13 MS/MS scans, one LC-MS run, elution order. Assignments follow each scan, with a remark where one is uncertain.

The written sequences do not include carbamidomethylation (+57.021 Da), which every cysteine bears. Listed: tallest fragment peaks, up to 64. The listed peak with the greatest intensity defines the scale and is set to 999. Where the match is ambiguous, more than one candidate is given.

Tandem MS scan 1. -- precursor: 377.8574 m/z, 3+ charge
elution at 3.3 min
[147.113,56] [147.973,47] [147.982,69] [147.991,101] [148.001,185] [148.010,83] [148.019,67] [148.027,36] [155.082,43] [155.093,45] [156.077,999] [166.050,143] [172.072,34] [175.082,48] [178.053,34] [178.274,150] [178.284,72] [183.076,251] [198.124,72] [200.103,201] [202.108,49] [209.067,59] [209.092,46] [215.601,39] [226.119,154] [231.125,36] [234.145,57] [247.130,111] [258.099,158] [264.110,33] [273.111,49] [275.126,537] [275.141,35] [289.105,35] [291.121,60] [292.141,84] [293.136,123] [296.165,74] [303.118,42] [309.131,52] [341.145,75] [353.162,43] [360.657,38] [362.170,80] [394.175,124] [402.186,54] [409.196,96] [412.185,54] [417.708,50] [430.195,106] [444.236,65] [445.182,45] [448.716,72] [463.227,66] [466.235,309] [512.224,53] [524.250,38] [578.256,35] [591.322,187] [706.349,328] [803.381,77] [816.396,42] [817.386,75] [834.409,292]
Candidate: AQPQDSRGGSK picked at isotope +1 (firm)
Peak assignments: 147.11 = y1+; 234.15 = y2+; 591.32 = y6+; 296.17 = y6++; 706.35 = y7+; 834.41 = y8+; 417.71 = y8++; 466.24 = y9++; 200.10 = b2+; 816.40 = y8-H2O+; 817.39 = y8-NH3+; 409.20 = y8-NH3++; 183.08 = b2-NH3+; 412.19 = b8-NH3++; 341.15 = internal PQD

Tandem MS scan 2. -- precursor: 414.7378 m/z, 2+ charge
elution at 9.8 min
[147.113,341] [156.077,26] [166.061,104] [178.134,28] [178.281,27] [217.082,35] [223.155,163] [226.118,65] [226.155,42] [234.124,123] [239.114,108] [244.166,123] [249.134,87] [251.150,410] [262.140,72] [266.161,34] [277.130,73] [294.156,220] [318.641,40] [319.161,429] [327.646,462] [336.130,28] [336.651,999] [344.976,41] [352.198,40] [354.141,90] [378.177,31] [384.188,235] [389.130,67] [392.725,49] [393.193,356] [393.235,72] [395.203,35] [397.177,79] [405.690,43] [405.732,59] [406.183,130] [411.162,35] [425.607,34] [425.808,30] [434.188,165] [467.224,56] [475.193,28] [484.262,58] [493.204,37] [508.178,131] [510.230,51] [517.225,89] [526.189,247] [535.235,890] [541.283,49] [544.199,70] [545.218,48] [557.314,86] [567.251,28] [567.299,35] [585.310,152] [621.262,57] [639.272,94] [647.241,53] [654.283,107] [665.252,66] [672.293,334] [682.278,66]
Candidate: no peptide assigned

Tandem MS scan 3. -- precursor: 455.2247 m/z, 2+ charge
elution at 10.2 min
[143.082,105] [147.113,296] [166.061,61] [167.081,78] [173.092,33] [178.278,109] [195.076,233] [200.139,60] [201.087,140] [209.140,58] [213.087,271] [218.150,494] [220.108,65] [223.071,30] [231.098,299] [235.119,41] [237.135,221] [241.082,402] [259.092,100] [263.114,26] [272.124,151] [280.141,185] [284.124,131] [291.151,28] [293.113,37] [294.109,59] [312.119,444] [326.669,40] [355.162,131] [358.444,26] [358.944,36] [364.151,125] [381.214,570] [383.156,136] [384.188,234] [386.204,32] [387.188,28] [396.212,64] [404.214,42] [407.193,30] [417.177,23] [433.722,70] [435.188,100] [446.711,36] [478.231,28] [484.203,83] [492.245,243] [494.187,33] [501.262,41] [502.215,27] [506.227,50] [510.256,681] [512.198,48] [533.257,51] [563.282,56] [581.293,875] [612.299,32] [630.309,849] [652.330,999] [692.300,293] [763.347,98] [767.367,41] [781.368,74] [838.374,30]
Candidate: (+43.01)-VHPEQEK (fair)
Peak assignments: 147.11 = y1+; 404.21 = y3+; 533.26 = y4+; 630.31 = y5+; 767.37 = y6+; 384.19 = y6++; 143.08 = b1+; 280.14 = b2+; 386.20 = y3-H2O+; 387.19 = y3-NH3+; 612.30 = y5-H2O+; 446.71 = precursor-NH3++

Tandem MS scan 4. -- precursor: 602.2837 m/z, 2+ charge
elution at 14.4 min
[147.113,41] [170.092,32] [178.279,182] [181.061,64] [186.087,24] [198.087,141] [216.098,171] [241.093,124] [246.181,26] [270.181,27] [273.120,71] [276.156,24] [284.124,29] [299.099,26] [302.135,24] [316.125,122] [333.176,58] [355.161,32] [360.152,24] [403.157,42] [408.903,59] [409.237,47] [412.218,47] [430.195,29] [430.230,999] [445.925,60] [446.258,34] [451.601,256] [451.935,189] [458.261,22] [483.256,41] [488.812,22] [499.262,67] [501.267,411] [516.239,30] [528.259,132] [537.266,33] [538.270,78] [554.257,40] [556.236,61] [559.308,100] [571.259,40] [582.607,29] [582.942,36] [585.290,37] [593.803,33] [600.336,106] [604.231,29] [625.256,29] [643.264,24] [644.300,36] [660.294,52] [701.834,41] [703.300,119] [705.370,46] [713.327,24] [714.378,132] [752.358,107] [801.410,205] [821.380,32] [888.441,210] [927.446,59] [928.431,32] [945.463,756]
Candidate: (+43.01)-SQGSSNVAPGEK (good)
Peak assignments: 147.11 = y1+; 276.16 = y2+; 333.18 = y3+; 430.23 = y4+; 501.27 = y5+; 600.34 = y6+; 714.38 = y7+; 801.41 = y8+; 888.44 = y9+; 945.46 = y10+; 537.27 = y11++; 316.13 = b3+; 403.16 = b4+; 604.23 = b6+; 703.30 = b7+; 412.22 = y4-H2O+; 483.26 = y5-H2O+; 927.45 = y10-H2O+; 928.43 = y10-NH3+; 528.26 = y11-H2O++; 241.09 = b2-H2O+; 299.10 = b3-NH3+; 186.09 = internal QG; 273.12 = internal QGS; 284.12 = internal PGE; 355.16 = internal APGE; 360.15 = internal QGSS

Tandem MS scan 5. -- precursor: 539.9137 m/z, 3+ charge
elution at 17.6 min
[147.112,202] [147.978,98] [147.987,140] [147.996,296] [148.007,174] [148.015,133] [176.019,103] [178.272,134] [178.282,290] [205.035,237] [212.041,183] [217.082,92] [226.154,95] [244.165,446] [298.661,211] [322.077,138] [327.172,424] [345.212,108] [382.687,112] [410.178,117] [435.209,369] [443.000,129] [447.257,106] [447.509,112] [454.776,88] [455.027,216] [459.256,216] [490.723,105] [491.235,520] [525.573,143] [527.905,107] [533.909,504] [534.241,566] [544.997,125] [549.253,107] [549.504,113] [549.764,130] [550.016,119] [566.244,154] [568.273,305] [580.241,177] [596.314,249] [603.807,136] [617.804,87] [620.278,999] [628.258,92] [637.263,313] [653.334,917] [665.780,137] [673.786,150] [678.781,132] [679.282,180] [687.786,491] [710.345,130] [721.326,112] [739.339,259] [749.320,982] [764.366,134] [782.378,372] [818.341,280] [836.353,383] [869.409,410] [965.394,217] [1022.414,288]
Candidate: (+43.01)-ARGYEESEGHNTPK (fair)
Peak assignments: 147.11 = y1+; 244.17 = y2+; 345.21 = y3+; 459.26 = y4+; 596.31 = y5+; 298.66 = y5++; 653.33 = y6+; 327.17 = y6++; 782.38 = y7+; 869.41 = y8+; 435.21 = y8++; 491.24 = b4+; 620.28 = b5+; 749.32 = b6+; 836.35 = b7+; 965.39 = b8+; 1022.41 = b9+; 580.24 = b10++; 637.26 = b11++; 687.79 = b12++; 226.15 = y2-H2O+; 764.37 = y7-H2O+; 382.69 = y7-H2O++; 490.72 = y9-H2O++; 665.78 = y12-NH3++; 818.34 = b7-H2O+; 628.26 = b11-H2O++; 678.78 = b12-H2O++; 721.33 = a6+; 533.91 = precursor-H2O+++; 534.24 = precursor-NH3+++; 217.08 = internal ES; 410.18 = internal GHNT; 679.28 = b12-H2O++ isotope

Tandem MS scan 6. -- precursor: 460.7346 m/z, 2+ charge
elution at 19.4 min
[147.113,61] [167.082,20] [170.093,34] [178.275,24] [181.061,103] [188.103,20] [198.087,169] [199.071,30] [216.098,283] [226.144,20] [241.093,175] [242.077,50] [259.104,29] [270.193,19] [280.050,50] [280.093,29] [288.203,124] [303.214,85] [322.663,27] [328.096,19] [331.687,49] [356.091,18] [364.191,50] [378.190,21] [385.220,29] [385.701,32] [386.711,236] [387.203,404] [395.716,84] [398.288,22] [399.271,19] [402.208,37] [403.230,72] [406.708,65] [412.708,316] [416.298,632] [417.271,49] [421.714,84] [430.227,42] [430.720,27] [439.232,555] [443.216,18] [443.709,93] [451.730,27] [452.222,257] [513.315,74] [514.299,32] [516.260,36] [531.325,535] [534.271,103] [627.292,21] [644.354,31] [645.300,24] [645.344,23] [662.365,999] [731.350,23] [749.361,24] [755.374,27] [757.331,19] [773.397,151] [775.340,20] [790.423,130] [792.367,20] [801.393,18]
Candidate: (+43.01)-SQMDLRK (good)
Peak assignments: 147.11 = y1+; 303.21 = y2+; 416.30 = y3+; 531.33 = y4+; 662.37 = y5+; 331.69 = y5++; 790.42 = y6+; 395.72 = y6++; 259.10 = b2+; 398.29 = y3-H2O+; 399.27 = y3-NH3+; 513.32 = y4-H2O+; 514.30 = y4-NH3+; 644.35 = y5-H2O+; 645.34 = y5-NH3+; 773.40 = y6-NH3+; 386.71 = y6-H2O++; 387.20 = y6-NH3++; 241.09 = b2-H2O+; 242.08 = b2-NH3+; 757.33 = b6-NH3+; 451.73 = precursor-H2O++; 452.22 = precursor-NH3++; 270.19 = internal LR; 385.22 = internal DLR; 516.26 = internal MDLR

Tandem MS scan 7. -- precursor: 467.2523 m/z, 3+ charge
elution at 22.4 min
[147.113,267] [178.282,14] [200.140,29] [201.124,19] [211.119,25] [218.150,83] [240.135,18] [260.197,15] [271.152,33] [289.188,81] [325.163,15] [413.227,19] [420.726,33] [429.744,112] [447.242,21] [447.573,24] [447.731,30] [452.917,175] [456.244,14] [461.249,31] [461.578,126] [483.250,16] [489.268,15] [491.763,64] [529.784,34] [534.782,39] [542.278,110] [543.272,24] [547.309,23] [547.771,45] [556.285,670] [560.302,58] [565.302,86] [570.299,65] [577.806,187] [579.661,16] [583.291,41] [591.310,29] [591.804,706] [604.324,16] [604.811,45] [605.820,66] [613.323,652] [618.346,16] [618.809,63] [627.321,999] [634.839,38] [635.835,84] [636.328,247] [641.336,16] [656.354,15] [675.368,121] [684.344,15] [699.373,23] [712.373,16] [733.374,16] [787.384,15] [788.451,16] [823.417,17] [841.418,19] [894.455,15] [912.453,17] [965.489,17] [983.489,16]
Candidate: (+43.01)-ARAAEAARAAEAAK (fair)
Peak assignments: 147.11 = y1+; 218.15 = y2+; 289.19 = y3+; 489.27 = y5+; 560.30 = y6+; 429.74 = y9++; 529.78 = y11++; 565.30 = y12++; 271.15 = b2+; 413.23 = b4+; 684.34 = b7+; 420.73 = b8++; 456.24 = b9++; 491.76 = b10++; 556.29 = b11++; 591.80 = b12++; 627.32 = b13++; 200.14 = y2-H2O+; 201.12 = y2-NH3+; 699.37 = y7-NH3+; 634.84 = y13-NH3++; 325.16 = b3-NH3+; 823.42 = b8-NH3+; 894.46 = b9-NH3+; 447.24 = b9-H2O++; 447.73 = b9-NH3++; 965.49 = b10-NH3+; 483.25 = b10-NH3++; 547.77 = b11-NH3++; 583.29 = b12-NH3++; 618.81 = b13-NH3++; 656.35 = a7+; 461.25 = precursor-H2O+++; 461.58 = precursor-NH3+++

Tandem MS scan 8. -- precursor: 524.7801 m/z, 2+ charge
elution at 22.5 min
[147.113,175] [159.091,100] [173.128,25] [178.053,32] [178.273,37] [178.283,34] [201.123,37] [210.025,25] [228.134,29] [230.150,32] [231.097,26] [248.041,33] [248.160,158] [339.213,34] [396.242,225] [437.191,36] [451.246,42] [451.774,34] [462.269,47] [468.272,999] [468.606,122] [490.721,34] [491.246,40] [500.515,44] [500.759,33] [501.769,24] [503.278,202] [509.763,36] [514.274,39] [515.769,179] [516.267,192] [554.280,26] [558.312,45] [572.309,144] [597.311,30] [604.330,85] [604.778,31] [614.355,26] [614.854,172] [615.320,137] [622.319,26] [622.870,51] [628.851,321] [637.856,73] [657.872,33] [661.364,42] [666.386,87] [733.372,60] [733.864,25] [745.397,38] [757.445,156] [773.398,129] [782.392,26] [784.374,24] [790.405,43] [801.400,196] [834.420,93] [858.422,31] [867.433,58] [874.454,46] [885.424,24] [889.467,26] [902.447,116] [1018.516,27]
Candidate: (+43.01)-RQVSTWTK (fair)
Peak assignments: 147.11 = y1+; 248.16 = y2+; 622.32 = y5+; 514.27 = b4+; 615.32 = b5+; 801.40 = b6+; 902.45 = b7+; 230.15 = y2-H2O+; 597.31 = b5-H2O+; 784.37 = b6-NH3+; 885.42 = b7-NH3+; 874.45 = a7+; 515.77 = precursor-H2O++; 516.27 = precursor-NH3++; 159.09 = imm(W)

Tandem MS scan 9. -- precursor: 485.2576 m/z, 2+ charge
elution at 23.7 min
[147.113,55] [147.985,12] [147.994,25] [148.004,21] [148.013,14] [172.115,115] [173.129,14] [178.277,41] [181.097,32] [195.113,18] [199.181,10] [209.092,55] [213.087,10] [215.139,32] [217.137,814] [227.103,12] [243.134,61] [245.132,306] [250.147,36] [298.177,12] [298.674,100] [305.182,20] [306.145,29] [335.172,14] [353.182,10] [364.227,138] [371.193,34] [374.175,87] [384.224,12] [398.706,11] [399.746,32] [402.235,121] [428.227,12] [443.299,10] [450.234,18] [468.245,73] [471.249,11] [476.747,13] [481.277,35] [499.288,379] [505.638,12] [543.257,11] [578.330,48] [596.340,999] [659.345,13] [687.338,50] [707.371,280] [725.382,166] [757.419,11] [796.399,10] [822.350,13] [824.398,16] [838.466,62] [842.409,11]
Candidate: MLEPPPSAK (firm)
Peak assignments: 147.11 = y1+; 305.18 = y3+; 402.24 = y4+; 499.29 = y5+; 250.15 = y5++; 596.34 = y6+; 298.67 = y6++; 725.38 = y7+; 838.47 = y8+; 245.13 = b2+; 374.18 = b3+; 384.22 = y4-H2O+; 481.28 = y5-H2O+; 578.33 = y6-H2O+; 707.37 = y7-H2O+; 217.14 = a2+; 476.75 = precursor-NH3++; 195.11 = internal PP; 209.09 = internal EP-H2O; 215.14 = internal LE-CO; 227.10 = internal EP; 243.13 = internal LE; 353.18 = internal PPSA; 450.23 = internal PPPSA

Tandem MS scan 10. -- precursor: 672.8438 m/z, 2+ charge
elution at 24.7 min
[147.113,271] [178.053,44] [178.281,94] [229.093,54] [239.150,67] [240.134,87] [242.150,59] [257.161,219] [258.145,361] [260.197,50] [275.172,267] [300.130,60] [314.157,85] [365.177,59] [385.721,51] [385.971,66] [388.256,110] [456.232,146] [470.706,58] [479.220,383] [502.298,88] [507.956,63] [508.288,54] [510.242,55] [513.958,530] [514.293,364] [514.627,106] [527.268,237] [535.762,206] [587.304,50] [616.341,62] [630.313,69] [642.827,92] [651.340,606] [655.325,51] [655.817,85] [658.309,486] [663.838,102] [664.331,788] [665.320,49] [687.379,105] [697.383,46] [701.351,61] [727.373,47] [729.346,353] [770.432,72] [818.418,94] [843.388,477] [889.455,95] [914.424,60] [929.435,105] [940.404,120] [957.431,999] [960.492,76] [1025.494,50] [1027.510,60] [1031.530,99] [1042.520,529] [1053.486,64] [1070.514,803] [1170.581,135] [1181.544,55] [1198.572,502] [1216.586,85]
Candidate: (+43.01)-NRAAAMANNLQK (fair)
Peak assignments: 147.11 = y1+; 275.17 = y2+; 388.26 = y3+; 502.30 = y4+; 616.34 = y5+; 687.38 = y6+; 818.42 = y7+; 889.46 = y8+; 960.49 = y9+; 1031.53 = y10+; 314.16 = b2+; 456.23 = b4+; 527.27 = b5+; 658.31 = b6+; 729.35 = b7+; 365.18 = b7++; 843.39 = b8+; 957.43 = b9+; 479.22 = b9++; 1070.51 = b10+; 535.76 = b10++; 1198.57 = b11+; 257.16 = y2-H2O+; 258.15 = y2-NH3+; 510.24 = b5-NH3+; 940.40 = b9-NH3+; 470.71 = b9-NH3++; 1053.49 = b10-NH3+; 1181.54 = b11-NH3+; 630.31 = a6+; 701.35 = a7+; 929.44 = a9+; 1042.52 = a10+; 1170.58 = a11+; 663.84 = precursor-H2O++; 664.33 = precursor-NH3++; 229.09 = internal NN; 242.15 = internal LQ; 300.13 = internal ANN

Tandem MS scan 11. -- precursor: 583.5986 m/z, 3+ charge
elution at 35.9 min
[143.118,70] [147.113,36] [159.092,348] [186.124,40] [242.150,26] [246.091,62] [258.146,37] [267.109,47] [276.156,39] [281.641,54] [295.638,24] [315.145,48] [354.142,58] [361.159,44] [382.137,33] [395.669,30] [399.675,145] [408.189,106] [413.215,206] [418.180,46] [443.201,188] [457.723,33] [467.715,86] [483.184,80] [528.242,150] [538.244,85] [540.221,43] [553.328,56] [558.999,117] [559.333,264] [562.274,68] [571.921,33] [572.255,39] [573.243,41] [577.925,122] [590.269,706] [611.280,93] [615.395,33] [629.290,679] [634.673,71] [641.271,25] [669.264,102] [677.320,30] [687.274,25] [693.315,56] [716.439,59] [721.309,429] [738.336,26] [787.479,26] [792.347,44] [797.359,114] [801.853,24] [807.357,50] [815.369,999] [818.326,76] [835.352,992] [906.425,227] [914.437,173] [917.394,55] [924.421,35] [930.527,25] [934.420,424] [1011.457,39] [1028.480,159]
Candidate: (+43.01)-DRQFMNVWTDHEK (good)
Peak assignments: 147.11 = y1+; 276.16 = y2+; 413.22 = y3+; 528.24 = y4+; 629.29 = y5+; 815.37 = y6+; 408.19 = y6++; 914.44 = y7+; 457.72 = y7++; 1028.48 = y8+; 315.15 = b2+; 443.20 = b3+; 590.27 = b4+; 295.64 = b4++; 721.31 = b5+; 361.16 = b5++; 835.35 = b6+; 418.18 = b6++; 934.42 = b7+; 467.72 = b7++; 611.28 = b9++; 258.15 = y2-H2O+; 797.36 = y6-H2O+; 399.68 = y6-NH3++; 1011.46 = y8-NH3+; 572.26 = b4-H2O+; 573.24 = b4-NH3+; 818.33 = b6-NH3+; 917.39 = b7-NH3+; 562.27 = a4+; 693.32 = a5+; 807.36 = a6+; 906.43 = a7+; 577.93 = precursor-NH3+++; 246.09 = internal MN; 267.11 = internal HE; 354.14 = internal TDH; 382.14 = internal DHE; 483.18 = internal TDHE; 540.22 = internal WTDH; 159.09 = imm(W)

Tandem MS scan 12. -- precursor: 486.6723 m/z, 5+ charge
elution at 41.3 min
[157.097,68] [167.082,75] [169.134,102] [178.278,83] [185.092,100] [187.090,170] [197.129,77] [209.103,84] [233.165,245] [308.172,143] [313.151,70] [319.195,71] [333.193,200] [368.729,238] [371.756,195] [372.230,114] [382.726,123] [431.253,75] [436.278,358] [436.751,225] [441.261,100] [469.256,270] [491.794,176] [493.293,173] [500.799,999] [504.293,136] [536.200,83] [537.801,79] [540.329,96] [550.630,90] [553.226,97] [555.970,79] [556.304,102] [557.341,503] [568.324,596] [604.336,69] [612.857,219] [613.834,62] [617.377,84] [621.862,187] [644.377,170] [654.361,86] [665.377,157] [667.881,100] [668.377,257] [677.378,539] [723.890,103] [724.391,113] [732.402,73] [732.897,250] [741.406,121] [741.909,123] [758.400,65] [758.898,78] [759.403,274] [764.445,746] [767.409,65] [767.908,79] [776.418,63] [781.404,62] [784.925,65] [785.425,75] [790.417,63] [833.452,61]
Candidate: FIAHVPVPSQQ(-17.03)EIEEALVRRK (fair)
Peak assignments: 371.76 = y6++; 436.28 = y7++; 500.80 = y8++; 557.34 = y9++; 621.86 = y10++; 677.38 = y11++; 741.41 = y12++; 784.93 = y13++; 833.45 = y14++; 555.97 = y14+++; 654.36 = y17+++; 469.26 = b4+; 568.32 = b5+; 665.38 = b6+; 333.19 = b6++; 764.45 = b7+; 382.73 = b7++; 431.25 = b8++; 491.79 = y8-H2O++; 612.86 = y10-H2O++; 668.38 = y11-H2O++; 732.40 = y12-H2O++; 732.90 = y12-NH3++; 233.17 = a2+; 441.26 = a4+; 540.33 = a5+; 157.10 = internal PS-CO; 167.08 = internal PS-H2O; 169.13 = internal VP-CO; 185.09 = internal PS; 197.13 = internal VP; 209.10 = internal AH; 308.17 = internal AHV; 313.15 = internal PSQ; 553.23 = internal PSQQ(-17.03)E; 556.30 = y14+++ isotope; 741.91 = y12++ isotope; 785.43 = y13++ isotope

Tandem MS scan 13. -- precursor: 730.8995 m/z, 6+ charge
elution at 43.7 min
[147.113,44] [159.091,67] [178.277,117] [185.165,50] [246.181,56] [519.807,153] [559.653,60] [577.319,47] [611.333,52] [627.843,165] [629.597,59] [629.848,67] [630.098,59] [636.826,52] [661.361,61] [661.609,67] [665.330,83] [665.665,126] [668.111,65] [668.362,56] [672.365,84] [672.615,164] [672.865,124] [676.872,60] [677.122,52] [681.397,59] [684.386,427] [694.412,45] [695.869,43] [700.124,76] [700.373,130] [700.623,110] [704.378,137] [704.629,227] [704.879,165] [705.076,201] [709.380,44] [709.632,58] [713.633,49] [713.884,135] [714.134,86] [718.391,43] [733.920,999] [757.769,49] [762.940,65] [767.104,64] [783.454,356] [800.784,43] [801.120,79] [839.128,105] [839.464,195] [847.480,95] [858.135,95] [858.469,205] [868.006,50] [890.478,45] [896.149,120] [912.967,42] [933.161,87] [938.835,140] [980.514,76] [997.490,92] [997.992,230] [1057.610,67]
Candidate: LLRTGLNALHQAVHPIHGLAWTDGN(+0.98)QVVLTDLRLHSGEVK (fair); or LLRTGLNALHQAVHPIHGLAWTDGNQ(+0.98)VVLTDLRLHSGEVK (speculative)
Peak assignments under the best match: 147.11 = y1+; 246.18 = y2+; 519.81 = y9++; 577.32 = y10++; 627.84 = y11++; 684.39 = y12++; 733.92 = y13++; 783.45 = y14++; 847.48 = y15++; 694.41 = b13++; 762.94 = b14++; 868.01 = b16++; 681.40 = b19+++; 705.08 = b20+++; 767.10 = b21+++; 800.78 = b22+++; 839.13 = b23+++; 858.14 = b24+++; 159.09 = imm(W); 801.12 = b22+++ isotope; 839.46 = b23+++ isotope; 858.47 = b24+++ isotope

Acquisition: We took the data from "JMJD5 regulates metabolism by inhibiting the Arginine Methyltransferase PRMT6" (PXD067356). The study's record names Homo sapiens and Mus musculus. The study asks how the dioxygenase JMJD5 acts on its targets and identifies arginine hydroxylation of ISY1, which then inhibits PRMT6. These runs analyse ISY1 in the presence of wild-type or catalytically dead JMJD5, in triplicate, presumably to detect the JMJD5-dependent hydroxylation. Proteins were proteolysed with trypsin. Setup: Orbitrap Fusion Lumos, HCD.